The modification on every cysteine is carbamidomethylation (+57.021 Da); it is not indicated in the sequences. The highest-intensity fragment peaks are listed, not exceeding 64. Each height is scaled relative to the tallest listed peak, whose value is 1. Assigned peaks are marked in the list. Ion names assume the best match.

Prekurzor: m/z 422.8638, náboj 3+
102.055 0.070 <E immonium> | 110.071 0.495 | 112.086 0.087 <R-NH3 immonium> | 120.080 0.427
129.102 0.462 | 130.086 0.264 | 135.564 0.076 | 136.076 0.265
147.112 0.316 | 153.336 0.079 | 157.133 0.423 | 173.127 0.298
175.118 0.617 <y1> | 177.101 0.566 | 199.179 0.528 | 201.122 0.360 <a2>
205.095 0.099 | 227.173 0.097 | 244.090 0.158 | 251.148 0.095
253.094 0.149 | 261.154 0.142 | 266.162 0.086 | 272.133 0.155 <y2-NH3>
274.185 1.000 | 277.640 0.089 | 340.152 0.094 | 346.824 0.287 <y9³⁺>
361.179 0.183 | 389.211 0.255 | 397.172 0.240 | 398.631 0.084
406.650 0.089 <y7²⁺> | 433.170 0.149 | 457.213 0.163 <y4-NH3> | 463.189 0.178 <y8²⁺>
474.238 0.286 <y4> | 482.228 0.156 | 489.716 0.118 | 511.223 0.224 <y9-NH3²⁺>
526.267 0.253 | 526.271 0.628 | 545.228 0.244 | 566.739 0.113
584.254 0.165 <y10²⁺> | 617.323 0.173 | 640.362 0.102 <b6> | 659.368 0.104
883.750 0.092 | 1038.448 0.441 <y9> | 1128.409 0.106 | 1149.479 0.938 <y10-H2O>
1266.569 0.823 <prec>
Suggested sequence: VEIIANDQGNR and a calcium ion in place of two protons (+37.947 Da), position not fixed by the fragments [0.75]; or VEILANDQGNR and a calcium ion in place of two protons (+37.947 Da), position not fixed by the fragments [0.15]
Leucine and isoleucine cannot be told apart here.

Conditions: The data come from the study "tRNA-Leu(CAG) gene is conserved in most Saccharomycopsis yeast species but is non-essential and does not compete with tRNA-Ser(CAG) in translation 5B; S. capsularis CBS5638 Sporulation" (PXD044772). The sample under study is from Saccharomycopsis capsularis. Sample details: strain: CBS5638; material: cells; treatment: sporulation; time: 24 days; medium: YM agar. Digestion was done with trypsin. These spectra were measured on Q Exactive. Fragment m/z values are singly charged equivalents where a charge could be assigned, and as recorded otherwise.